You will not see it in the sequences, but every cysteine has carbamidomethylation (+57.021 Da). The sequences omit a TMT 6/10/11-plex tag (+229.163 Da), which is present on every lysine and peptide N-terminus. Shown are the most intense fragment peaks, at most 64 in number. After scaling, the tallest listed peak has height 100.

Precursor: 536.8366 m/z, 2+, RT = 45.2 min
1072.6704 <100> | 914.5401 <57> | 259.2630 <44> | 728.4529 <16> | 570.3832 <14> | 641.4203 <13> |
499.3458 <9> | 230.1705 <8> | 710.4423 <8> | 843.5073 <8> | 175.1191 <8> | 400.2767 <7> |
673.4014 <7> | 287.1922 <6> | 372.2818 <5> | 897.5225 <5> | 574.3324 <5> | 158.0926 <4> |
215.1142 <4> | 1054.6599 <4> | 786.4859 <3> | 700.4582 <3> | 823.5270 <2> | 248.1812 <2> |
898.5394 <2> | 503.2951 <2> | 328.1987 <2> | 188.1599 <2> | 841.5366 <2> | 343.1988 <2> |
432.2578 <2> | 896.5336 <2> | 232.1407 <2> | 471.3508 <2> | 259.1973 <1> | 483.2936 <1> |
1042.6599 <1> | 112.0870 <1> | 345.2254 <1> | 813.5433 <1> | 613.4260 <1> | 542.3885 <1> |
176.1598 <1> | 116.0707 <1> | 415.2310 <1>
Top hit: GIVAASLGR
Match confidence: very high
Modified residues: only the fixed ones; Elemental formula: C44[13C]4H86N13[15N]O13; Calculated monoisotopic mass: 1071.6603 Da; Intensity explained: 65%; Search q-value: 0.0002; Source protein: CTP synthase (pyrG, P13242); Protein positions: 18-26; Precursor neutral mass: 1071.659 Da
Interpreted peaks:
175.1191,y1 +R
232.1407,y2 +G
345.2254,y3 +L
432.2578,y4 +S
503.2951,y5 +A
574.3324,y6 +A
673.4014,y7 +V
786.4859,y8 +I
287.1922,b1 +G
400.2767,b2 +I
499.3458,b3 +V
570.3832,b4 +A
641.4203,b5 +A
728.4529,b6 +S
841.5366,b7 +L
158.0926,y1-17
215.1142,y2-17
328.1987,y3-17
415.2310,y4-17
710.4423,b6-18
823.5270,b7-18
259.1973,a1
372.2818,a2
471.3508,a3
542.3885,a4
613.4260,a5
700.4582,a6
813.5433,a7
1072.6704,precursor
343.1988,int. AASL
112.0870,imm(R-17)
230.1705,tag ion

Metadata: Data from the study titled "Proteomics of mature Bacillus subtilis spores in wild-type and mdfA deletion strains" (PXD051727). Derived from Bacillus subtilis PY79. Proteolytic enzyme: trypsin. Measurements were performed with Orbitrap Fusion as the instrument.